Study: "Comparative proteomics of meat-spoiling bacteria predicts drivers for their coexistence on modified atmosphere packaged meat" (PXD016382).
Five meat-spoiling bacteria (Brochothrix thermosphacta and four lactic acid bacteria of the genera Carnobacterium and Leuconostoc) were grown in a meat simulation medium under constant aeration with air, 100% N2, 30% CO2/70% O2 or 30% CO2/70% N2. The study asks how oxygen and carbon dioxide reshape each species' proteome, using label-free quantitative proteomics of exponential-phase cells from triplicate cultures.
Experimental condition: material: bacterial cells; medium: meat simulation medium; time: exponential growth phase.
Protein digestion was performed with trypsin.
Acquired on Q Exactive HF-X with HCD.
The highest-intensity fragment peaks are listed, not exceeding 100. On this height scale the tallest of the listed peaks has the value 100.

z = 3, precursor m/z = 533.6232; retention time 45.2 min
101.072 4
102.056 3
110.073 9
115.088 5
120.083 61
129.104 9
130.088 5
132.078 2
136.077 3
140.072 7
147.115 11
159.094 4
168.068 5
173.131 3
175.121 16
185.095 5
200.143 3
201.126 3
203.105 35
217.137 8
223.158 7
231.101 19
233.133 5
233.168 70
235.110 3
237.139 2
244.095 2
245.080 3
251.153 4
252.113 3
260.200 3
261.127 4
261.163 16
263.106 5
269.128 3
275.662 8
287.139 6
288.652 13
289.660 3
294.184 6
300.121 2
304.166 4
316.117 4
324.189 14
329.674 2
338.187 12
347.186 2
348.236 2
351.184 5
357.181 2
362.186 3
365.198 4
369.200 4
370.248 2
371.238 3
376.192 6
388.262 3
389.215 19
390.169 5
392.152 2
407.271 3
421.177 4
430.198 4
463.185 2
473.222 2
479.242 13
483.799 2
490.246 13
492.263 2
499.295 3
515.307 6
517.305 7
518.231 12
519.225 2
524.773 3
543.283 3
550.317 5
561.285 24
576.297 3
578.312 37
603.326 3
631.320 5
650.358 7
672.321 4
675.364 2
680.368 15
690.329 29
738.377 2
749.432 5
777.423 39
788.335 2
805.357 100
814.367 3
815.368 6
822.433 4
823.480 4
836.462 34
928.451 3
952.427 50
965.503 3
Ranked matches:
* NIHNVPFPYEQIK [near certain, 99%]
Modified residues: none
Elemental formula: C75H111N19O20
Error: +14.1 ppm
Cleavages seen: 10 of 12
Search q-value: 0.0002
Protein's organism: Carnobacterium maltaromaticum
Precursor neutral mass: 1597.848 Da
Order not fixed by the main ion series: N1-H3
Marked peaks:
147.115 → y(1)
260.200 → y(2)
388.262 → y(3)
517.305 → y(4)
680.368 → y(5)
777.423 → y(6)
389.215 → y(6)++
365.198 → b(3)
479.242 → b(4)
578.312 → b(5)
289.660 → b(5)++
675.364 → b(6)
338.187 → b(6)++
822.433 → b(7)
129.104 → y(1)-H2O
130.088 → y(1)-NH3
370.248 → y(3)-H2O
371.238 → y(3)-NH3
499.295 → y(4)-H2O
347.186 → b(3)-H2O
561.285 → b(5)-NH3
329.674 → b(6)-NH3++
200.143 → a(2)
550.317 → a(5)
351.184 → int. HNV
390.169 → int. PYE
421.177 → int. YEQ
518.231 → int. PYEQ
631.320 → int. PYEQI
101.072 → Imm-Q
102.056 → Imm-E
110.073 → Imm-H
120.083 → Imm-F
136.077 → Imm-Y
Apparently also in the isolation window: IFDEAWER (2+), giving y(1) 175.121, b(2) 261.163, y(2) 304.166, b(3) 376.192, y(3) 490.246, y(5) 690.329, y(6) 805.357, y(7) 952.427